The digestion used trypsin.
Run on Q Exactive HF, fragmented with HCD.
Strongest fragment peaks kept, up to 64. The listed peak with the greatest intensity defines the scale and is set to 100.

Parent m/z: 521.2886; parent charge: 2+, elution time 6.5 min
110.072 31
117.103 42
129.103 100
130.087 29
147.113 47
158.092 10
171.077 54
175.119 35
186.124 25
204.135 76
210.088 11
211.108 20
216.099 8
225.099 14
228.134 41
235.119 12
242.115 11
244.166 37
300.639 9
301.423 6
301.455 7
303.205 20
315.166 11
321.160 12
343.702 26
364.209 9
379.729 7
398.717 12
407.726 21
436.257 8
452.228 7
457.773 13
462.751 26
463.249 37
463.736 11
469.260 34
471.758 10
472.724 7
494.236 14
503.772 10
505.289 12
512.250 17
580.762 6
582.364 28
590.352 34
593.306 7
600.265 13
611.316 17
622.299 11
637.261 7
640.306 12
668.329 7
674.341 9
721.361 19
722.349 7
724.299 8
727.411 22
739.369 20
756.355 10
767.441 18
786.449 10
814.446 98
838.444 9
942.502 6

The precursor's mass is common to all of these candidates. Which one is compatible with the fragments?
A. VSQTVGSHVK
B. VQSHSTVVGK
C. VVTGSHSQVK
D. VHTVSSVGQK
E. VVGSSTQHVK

(B)
Matching b and y ions: 6 for A, 16 for B, 4 for C, 4 for D and 3 for E.

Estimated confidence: 0.99
Marked peaks: 110.072 is H immonium, 129.103 is y1-H2O+, 130.087 is y1-NH3+, 147.113 is y1+, 186.124 is y2-H2O+, 204.135 is y2+, 211.108 is b2-NH3+, 216.099 is int(QS), 225.099 is int(SH), 228.134 is b2+, 303.205 is y3+, 315.166 is b3+, 364.209 is y7++, 398.717 is y8-H2O++, 407.726 is y8++, 452.228 is b4+, 462.751 is y9-H2O++, 471.758 is y9++, 590.352 is y6+, 622.299 is b6-H2O+, 640.306 is b6+, 721.361 is b7-H2O+, 722.349 is b7-NH3+, 727.411 is y7+, 739.369 is b7+, 814.446 is y8+, 838.444 is b8+, 942.502 is y9+